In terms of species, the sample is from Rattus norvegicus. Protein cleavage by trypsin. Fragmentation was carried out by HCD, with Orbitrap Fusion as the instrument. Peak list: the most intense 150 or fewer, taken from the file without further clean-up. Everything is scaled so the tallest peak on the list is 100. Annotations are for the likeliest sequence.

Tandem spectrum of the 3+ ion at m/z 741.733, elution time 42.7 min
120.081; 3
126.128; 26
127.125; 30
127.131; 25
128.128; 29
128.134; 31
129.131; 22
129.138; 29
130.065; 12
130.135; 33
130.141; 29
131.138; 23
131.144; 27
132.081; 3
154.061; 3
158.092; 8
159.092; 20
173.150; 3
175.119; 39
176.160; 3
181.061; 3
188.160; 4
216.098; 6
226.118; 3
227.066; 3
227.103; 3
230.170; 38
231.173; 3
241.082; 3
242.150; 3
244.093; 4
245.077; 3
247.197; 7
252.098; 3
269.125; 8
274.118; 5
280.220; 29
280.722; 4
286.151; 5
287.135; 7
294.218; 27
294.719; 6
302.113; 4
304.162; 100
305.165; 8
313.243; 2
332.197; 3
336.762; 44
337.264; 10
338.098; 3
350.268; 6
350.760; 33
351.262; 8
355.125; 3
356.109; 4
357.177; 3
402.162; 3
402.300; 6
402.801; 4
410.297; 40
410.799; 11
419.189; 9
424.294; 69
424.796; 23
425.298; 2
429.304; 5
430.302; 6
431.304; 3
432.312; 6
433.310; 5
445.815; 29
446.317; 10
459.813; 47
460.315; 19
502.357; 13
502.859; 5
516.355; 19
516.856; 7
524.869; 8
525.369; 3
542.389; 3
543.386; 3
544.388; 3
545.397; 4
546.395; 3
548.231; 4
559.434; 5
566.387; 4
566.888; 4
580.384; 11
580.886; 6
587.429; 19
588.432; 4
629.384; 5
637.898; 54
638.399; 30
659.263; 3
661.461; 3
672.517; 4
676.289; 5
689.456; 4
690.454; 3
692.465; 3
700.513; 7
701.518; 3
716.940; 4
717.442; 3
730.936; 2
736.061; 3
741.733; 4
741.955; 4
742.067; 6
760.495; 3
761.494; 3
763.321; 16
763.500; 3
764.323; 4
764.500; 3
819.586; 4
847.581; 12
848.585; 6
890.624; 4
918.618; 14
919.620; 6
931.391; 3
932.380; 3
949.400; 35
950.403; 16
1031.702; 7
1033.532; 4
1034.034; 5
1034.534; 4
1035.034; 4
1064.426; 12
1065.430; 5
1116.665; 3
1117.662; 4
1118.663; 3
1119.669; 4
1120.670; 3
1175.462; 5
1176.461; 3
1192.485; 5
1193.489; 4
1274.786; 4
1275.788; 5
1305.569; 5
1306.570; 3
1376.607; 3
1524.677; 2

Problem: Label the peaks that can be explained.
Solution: 175.119 (y1) | 304.162 (y2) | 419.189 (y3) | 548.231 (y4) | 676.289 (y5) | 763.321 (y6) | 949.400 (y7) | 1064.426 (y8) | 1192.485 (y9) | 1305.569 (y10) | 1376.607 (y11) | 587.429 (b1) | 294.218 (b1(2+)) | 700.513 (b2) | 350.760 (b2(2+)) | 847.581 (b3) | 424.294 (b3(2+)) | 918.618 (b4) | 459.813 (b4(2+)) | 1031.702 (b5) | 516.355 (b5(2+)) | 580.384 (b6(2+)) | 1274.786 (b7) | 637.898 (b7(2+)) | 730.936 (b8(2+)) | 158.092 (y1-NH3) | 286.151 (y2-H2O) | 287.135 (y2-NH3) | 402.162 (y3-NH3) | 659.263 (y5-NH3) | 931.391 (y7-H2O) | 932.380 (y7-NH3) | 1175.462 (y9-NH3) | 629.384 (b7-NH3(2+)) | 559.434 (a1) | 672.517 (a2) | 819.586 (a3) | 890.624 (a4) | 736.061 (prec-NH3(3+)) | 741.733 (prec(3+)) | 216.098 (int SQ) | 227.066 (int ED-H2O) | 242.150 (int LQ) | 244.093 (int QD) | 245.077 (int ED) | 274.118 (int WS) | 302.113 (int DW) | 332.197 (int IFA) | 357.177 (int LQD) | 120.081 (imm. F) | 159.092 (imm. W) | 230.170 (tag ion) | 126.128 (reporter ion) | 127.125 (reporter ion) | 127.131 (reporter ion) | 128.128 (reporter ion) | 128.134 (reporter ion) | 129.131 (reporter ion) | 129.138 (reporter ion) | 130.135 (reporter ion) | 130.141 (reporter ion) | 131.138 (reporter ion) | 131.144 (reporter ion) | 231.173 (tag ion iso1) | 294.719 (b1(2+) iso1) | 305.165 (y2 iso1) | 351.262 (b2(2+) iso1) | 424.796 (b3(2+) iso1) | 425.298 (b3(2+) iso2) | 460.315 (b4(2+) iso1) | 516.856 (b5(2+) iso1) | 580.886 (b6(2+) iso1) | 588.432 (b1 iso1) | 638.399 (b7(2+) iso1) | 701.518 (b2 iso1) | 742.067 (prec(3+) iso1) | 764.323 (y6 iso1) | 848.585 (b3 iso1) | 919.620 (b4 iso1) | 950.403 (y7 iso1) | 1065.430 (y8 iso1) | 1176.461 (y9-NH3 iso1) | 1193.489 (y9 iso1) | 1275.788 (b7 iso1) | 1306.570 (y10 iso1)

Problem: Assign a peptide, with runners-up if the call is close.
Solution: (+229.16)-K(+229.16)IFALQDWSQEDER
Confidence: 99%

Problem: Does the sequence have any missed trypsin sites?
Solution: 1 missed: after K1.

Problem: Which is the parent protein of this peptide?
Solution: Succinate--CoA ligase [ADP-forming] subunit beta, mitochondrial (Sucla2, A0A8I6A1U8), residues 275 to 288.